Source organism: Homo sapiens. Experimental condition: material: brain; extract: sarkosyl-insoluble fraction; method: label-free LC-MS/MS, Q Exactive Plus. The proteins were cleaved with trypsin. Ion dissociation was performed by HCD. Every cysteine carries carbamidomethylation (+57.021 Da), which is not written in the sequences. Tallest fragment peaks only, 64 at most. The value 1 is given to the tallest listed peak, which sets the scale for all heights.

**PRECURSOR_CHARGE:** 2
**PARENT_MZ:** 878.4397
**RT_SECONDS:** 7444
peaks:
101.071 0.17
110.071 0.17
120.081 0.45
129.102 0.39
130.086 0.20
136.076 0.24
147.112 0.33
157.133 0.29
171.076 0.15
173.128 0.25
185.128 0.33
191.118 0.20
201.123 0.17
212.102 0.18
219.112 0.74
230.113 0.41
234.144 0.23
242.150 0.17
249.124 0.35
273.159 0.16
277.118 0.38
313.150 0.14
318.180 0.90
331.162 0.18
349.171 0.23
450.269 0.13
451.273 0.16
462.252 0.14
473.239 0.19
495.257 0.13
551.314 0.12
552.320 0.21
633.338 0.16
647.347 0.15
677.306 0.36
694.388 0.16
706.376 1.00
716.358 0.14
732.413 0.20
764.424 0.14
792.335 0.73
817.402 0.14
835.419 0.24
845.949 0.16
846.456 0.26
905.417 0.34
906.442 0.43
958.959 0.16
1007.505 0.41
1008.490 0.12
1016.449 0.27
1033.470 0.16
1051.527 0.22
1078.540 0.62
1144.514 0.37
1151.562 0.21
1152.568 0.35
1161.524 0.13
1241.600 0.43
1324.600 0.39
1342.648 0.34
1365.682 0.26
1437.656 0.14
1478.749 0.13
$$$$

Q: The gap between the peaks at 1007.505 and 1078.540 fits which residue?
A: The interval measures 71.035 and matches alanine (A), residue mass 71.037.

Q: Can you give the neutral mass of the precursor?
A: 1754.865 Da = 2 × (m/z − 1.00728).

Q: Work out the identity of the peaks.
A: 147.11 is y1+ | 234.14 is y2+ | 349.17 is y3+ | 462.25 is y4+ | 706.38 is y6+ | 835.42 is y7+ | 1007.51 is y9+ | 1078.54 is y10+ | 1241.60 is y11+ | 1342.65 is y12+ | 185.13 is b2+ | 129.10 is y1-H2O+ | 130.09 is y1-NH3+ | 331.16 is y3-H2O+ | 817.40 is y7-H2O+ | 1033.47 is b10-NH3+ | 157.13 is a2+ | 473.24 is internal PFID | 101.07 is immonium Q | 120.08 is immonium F | 136.08 is immonium Y

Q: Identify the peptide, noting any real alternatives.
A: ALTQTYATAEPFIDSK
Posterior probability: 99%
Lower-ranked matches: none close